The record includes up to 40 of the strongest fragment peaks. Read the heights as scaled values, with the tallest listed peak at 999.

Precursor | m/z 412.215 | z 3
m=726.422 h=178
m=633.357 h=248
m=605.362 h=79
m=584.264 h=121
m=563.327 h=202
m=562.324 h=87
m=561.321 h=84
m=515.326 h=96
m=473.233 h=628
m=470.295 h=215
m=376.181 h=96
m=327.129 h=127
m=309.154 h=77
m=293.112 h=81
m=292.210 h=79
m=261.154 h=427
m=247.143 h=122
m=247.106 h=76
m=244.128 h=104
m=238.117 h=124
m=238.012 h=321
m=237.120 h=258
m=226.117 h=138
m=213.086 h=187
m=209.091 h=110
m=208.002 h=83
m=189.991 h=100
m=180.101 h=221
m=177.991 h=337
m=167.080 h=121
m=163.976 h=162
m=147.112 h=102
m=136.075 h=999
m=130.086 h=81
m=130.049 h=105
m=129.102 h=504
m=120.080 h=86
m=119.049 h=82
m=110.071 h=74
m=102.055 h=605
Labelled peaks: 147.112 [y1], 261.154 [y2], 376.181 [y3], 473.233 [y4], 237.120 [y4^2+], 470.295 [b4], 633.357 [b5], 129.102 [y1-18], 130.086 [y1-17], 244.128 [y2-17], 584.264 [y5-18], 605.362 [a5], 213.086 [internal PD], 293.112 [internal EY], 327.129 [internal PDN], 102.055 [immonium E], 136.075 [immonium Y]
Likeliest peptide: KVLEYEPDNK
Chance of being right: 99%
PTMs: none
Calculated mass: 1233.6241 Da
Explained intensity: 61%
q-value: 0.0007
Neutral mass: 1233.623 Da
Stretches of unproven order: K1-E4

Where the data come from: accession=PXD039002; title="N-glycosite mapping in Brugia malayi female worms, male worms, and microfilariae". Sample species: Brugia malayi. Conditions of this sample: material: whole worms; time: adult female; treatment: PNGase F deglycosylation in 18O water; extract: total tryptic peptides (no enrichment). The protease here was trypsin. Fragmentation: HCD; instrument: Q Exactive.